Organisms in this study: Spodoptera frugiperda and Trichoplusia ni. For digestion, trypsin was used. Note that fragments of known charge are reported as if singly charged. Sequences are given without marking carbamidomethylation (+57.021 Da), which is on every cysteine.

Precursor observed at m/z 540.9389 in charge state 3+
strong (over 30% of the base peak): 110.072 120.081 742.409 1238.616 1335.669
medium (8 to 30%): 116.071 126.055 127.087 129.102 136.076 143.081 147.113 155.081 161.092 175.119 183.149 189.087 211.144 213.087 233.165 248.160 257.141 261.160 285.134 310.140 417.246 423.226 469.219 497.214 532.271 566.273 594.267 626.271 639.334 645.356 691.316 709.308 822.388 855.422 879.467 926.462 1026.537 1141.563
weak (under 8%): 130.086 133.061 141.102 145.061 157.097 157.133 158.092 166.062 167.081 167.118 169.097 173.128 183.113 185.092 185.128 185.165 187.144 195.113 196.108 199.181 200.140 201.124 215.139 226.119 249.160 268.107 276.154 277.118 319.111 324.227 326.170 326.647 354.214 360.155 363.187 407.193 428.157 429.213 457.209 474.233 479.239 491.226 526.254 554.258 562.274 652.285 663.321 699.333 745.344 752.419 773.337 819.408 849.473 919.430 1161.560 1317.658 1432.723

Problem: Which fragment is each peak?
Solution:
mz,ion
175.119,y1 +R
417.246,y3 +LE
532.271,y4 +D
645.356,y5 +L
742.409,y6 +P
879.467,y7 +H
1026.537,y8 +F
1141.563,y9 +D
1238.616,y10 +P
1335.669,y11 +P
1432.723,y12 +P
189.087,b2 +TS
1317.658,b12
158.092,y1-NH3
562.274,y9-H2O++
161.092,a2
157.097,SP-CO internal
167.081,SP-H2O internal
167.118,PP-CO internal
183.149,PL-CO internal
185.092,SP internal
195.113,PP internal
211.144,PL internal
213.087,PD internal
257.141,FH-CO internal
285.134,FH internal
310.140,PPD internal
326.170,PLD internal
360.155,PDF internal
407.193,PPPD internal
457.209,PPDF internal
497.214,PDFH internal
554.258,PPPDF internal
594.267,PPDFH internal
691.316,PPPDFH internal
110.072,imm H
120.081,imm F

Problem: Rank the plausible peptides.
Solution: TSPPPDFHPLDLER (high)

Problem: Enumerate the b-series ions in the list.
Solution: b2 and b12.

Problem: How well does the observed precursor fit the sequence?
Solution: +0.3 ppm, based on a calculated m/z of 540.9387.

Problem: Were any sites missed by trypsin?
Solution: No missed sites.